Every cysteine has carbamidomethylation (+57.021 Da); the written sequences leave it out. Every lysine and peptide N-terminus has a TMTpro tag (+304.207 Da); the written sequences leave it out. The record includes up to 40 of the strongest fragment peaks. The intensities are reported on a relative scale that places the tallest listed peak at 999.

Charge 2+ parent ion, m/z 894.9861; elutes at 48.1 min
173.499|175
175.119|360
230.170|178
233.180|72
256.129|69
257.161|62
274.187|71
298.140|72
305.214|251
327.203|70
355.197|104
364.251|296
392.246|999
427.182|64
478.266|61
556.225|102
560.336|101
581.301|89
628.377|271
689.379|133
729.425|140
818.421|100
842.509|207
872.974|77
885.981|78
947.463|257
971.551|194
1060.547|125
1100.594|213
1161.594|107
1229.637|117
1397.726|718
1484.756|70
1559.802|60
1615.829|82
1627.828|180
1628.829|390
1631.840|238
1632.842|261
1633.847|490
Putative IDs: {"SPAEEEITPSAVVR": "99%"}
Chemical formula: C71[13C]7H130N18[15N]2O27
Calculated monoisotopic mass: 1787.9590 Da
Precursor mass error: -0.7 ppm
Intensity explained: 68%
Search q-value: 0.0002
Protein match: Pleckstrin homology domain containing A6 (Plekha6, A0A8I6AI30)
Organism: Rattus norvegicus
Measured neutral mass: 1787.958 Da
Ion assignments: 175.119 y(1) +R, 274.187 y(2) +V, 628.377 y(6), 729.425 y(7) +T, 842.509 y(8) +I, 971.551 y(9) +E, 1100.594 y(10) +E, 1229.637 y(11) +E, 1397.726 y(13) +PA, 392.246 b(1) +S, 560.336 b(3) +PA, 689.379 b(4) +E, 818.421 b(5) +E, 947.463 b(6) +E, 1060.547 b(7) +I, 1161.594 b(8) +T, 257.161 y(2)-NH3, 364.251 a(1), 885.981 parent-H2O 2+, 256.129 int(PSA), 298.140 int(PAE), 355.197 int(PSAV), 427.182 int(PAEE), 556.225 int(PAEEE), 305.214 whole tag

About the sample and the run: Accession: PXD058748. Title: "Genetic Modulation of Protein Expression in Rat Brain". Sample from Rattus norvegicus. The sample: material: whole brain. Enzyme: trypsin. MS/MS on Orbitrap Fusion, fragmentation by HCD.